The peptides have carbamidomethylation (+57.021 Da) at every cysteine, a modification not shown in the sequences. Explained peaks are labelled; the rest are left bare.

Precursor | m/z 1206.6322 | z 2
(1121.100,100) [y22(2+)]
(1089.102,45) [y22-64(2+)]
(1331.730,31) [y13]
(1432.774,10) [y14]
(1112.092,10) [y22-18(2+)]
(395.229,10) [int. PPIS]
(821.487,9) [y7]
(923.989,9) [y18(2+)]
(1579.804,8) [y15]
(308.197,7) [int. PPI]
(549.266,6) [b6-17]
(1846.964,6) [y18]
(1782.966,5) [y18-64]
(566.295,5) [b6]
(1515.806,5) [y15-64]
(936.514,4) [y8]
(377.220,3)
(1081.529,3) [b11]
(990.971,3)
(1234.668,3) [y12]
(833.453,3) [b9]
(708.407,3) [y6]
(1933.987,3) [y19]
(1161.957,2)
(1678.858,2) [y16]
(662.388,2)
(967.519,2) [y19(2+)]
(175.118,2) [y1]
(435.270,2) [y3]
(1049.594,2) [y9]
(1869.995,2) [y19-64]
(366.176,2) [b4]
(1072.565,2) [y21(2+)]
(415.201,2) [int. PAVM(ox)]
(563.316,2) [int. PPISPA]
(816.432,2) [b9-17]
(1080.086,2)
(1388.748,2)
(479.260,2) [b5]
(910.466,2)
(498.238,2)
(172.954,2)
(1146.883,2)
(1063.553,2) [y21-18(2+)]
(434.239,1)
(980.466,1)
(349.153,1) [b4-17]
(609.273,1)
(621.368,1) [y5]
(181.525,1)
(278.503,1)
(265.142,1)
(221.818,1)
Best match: GNPPISPAVM(ox)TPGGAIDLSSVLFR [very strong, 99%]
Precursor error: -0.8 ppm; Share of listed intensity explained: 91%; Bonds covered: 17 of 23; Measured neutral mass: 2411.250 Da

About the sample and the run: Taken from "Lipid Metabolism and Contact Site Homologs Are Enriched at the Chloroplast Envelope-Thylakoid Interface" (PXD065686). The sample originates from Lathyrus oleraceus. Conditions of this sample: material: chloroplast membrane fraction; extract: sucrose gradient membrane fraction, in-gel tryptic digest. The peptides result from digestion with trypsin. Acquired on Orbitrap Eclipse.